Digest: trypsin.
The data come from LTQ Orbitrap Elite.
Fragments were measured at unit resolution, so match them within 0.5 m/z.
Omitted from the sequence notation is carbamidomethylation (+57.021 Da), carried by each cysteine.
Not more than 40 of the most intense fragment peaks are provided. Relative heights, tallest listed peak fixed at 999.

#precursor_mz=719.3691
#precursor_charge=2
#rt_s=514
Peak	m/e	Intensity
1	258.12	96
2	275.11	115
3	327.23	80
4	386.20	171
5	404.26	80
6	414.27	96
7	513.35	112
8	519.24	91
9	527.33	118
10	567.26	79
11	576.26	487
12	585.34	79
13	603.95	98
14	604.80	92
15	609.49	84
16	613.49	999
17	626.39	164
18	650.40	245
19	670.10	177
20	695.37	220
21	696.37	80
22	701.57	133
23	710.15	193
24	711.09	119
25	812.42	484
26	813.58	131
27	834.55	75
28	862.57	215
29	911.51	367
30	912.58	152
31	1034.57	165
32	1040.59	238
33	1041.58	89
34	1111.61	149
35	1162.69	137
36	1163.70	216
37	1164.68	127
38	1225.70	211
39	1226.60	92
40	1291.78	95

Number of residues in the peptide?
13 residues in total.

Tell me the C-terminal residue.
K, that is, lysine.

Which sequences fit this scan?
VINAEVVHGDEQK
ID confidence: 0.99
Alternatives: none in contention

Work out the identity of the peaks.
m/z 275.11: y_2
m/z 404.26: y_3
m/z 519.24: y_4
m/z 576.26: y_5
m/z 812.42: y_7
m/z 911.51: y_8
m/z 1040.59: y_9
m/z 1111.61: y_10
m/z 1225.70: y_11
m/z 613.49: y_11(2+)
m/z 670.10: y_12(2+)
m/z 327.23: b_3
m/z 527.33: b_5
m/z 626.39: b_6
m/z 862.57: b_8
m/z 1034.57: b_10
m/z 1163.70: b_11
m/z 1291.78: b_12
m/z 258.12: y_2-NH3
m/z 386.20: y_3-H2O
m/z 695.37: y_6-H2O
m/z 834.55: a_8
m/z 813.58: y_7 13C
m/z 912.58: y_8 13C
m/z 1041.58: y_9 13C
m/z 1164.68: b_11 13C
m/z 1226.60: y_11 13C

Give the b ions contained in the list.
b3, b5, b6, b8, b10, b11 and b12.

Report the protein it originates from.
Uncharacterized protein (Tb05.26K5.450, Q57ZV7), residues 56 to 68.